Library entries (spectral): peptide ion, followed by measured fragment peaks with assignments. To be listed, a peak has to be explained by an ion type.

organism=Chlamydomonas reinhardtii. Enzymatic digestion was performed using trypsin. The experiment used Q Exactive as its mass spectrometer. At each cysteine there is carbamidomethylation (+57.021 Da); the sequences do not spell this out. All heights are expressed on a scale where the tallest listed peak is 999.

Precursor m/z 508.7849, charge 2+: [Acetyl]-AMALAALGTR
245.099 33 b2
316.134 379 b3
316.165 85 y3-17
333.192 122 y3
429.214 79 b4
446.270 141 y4
500.252 142 b5
517.311 310 y5
588.348 999 y6
701.429 550 y7
772.472 235 y8
Certainty: 99%

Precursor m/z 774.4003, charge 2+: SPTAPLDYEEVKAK
339.167 927 b4-18
346.251 200 y3
357.182 799 b4
537.185 223 internal DYEE
567.310 285 b6
631.829 200 y11^2
673.344 128 y12-18^2
682.363 428 y12^2
703.399 263 y6
747.318 488 internal PLDYEE
765.397 999 p-18^2
866.459 788 y7
981.489 728 y8
1076.565 260 y9-18
1094.569 223 y9
1173.593 260 y10-18
1191.625 716 y10
1363.714 782 y12
Certainty: 99%

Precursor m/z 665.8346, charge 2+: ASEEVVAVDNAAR
259.091 22 internal EE
399.149 103 b4-18
417.164 155 b4
445.190 68 internal SEEV
516.229 285 b5
597.290 303 b6-18
615.300 74 b6
645.339 61 y6
668.336 72 b7-18
716.362 604 y7
785.402 132 b8
815.434 999 y8
914.499 186 y9
1172.596 37 y11
Certainty: 99%

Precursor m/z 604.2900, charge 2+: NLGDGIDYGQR
400.178 572 b4
638.286 554 y5
751.370 397 y6
808.402 885 y7
923.412 674 y8
980.445 999 y9
Certainty: 99%

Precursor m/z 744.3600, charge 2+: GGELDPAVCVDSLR
375.238 73 y3
454.191 111 b5-18
472.204 113 b5
490.260 66 y4
566.276 113 y10^2
589.333 123 y5
640.296 117 b7
735.348 97 p-18^2
739.360 93 b8
749.360 580 y6
848.426 159 y7
998.528 58 y9-18
1016.522 999 y9
1131.539 236 y10
1244.638 80 y11
Certainty: 99%